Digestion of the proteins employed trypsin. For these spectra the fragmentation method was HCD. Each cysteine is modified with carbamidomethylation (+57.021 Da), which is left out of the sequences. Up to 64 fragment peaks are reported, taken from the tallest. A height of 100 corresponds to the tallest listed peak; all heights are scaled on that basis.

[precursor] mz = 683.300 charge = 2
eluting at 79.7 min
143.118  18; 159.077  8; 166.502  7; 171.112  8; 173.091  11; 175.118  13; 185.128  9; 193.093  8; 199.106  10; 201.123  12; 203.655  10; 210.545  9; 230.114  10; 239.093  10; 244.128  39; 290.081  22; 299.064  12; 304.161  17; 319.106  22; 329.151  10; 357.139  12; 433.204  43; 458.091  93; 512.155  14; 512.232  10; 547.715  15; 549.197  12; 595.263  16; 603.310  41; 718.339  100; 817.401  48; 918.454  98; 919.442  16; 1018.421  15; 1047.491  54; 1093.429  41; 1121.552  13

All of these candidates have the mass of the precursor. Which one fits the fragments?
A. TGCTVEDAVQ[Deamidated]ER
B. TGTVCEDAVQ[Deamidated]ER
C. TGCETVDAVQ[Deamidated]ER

Choose C, TGCETVDAVQ[Deamidated]ER. Compare the matched b and y ions: 8 for A, 6 for B and 11 for C.

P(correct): 0.99
Fragment matches: 143.118: internal-AV-CO, 159.077: b2, 171.112: internal-AV, 175.118: y1, 201.123: internal-TV, 290.081: internal-CE, 304.161: y2, 319.106: b3, 433.204: y3, 549.197: b5, 595.263: y10-H2O²⁺, 603.310: y5, 718.339: y6, 817.401: y7, 918.454: y8, 1047.491: y9